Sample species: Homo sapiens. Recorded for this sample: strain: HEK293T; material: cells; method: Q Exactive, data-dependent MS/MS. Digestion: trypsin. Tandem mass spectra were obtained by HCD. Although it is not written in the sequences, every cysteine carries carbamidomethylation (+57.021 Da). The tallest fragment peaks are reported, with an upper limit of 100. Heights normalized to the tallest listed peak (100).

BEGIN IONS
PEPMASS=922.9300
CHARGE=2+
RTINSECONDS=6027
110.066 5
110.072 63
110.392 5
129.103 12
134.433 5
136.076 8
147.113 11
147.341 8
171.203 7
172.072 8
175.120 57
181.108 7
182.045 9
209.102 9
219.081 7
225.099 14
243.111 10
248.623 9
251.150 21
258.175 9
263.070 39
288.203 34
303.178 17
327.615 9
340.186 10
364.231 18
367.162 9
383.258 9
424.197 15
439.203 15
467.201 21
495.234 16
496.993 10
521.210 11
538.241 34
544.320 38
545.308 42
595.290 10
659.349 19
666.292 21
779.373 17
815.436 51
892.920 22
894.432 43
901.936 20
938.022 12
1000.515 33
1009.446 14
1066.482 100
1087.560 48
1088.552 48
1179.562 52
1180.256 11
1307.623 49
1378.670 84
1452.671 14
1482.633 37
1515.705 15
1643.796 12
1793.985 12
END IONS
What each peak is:
mz,ion
175.12,y1+
288.20,y2+
545.31,y4+
894.43,y7+
1009.45,y8+
1066.48,y9+
1179.56,y10+
1307.62,y11+
1378.67,y12+
1515.71,y13+
172.07,b1+
243.11,b2+
467.20,b4+
538.24,b5+
666.29,b6+
779.37,b7+
225.10,b2-H2O+
521.21,b5-NH3+
439.20,a4+
181.11,internal-HA-CO
209.10,internal-HA
424.20,internal-SHAQ
110.07,imm(H)
136.08,imm(Y)
Proposed peptide: (+43.01)-QASHAQLGDAYDQEIR - confident
Modified residues: carbamylation on the N-terminus; Monoisotopic mass: 1843.8449 Da; Precursor error: +0.3 ppm; Backbone bonds with an ion: 12 of 15; From protein: Neurofilament medium polypeptide (NEFM, P07197); Residues: 140-155; Organism: Homo sapiens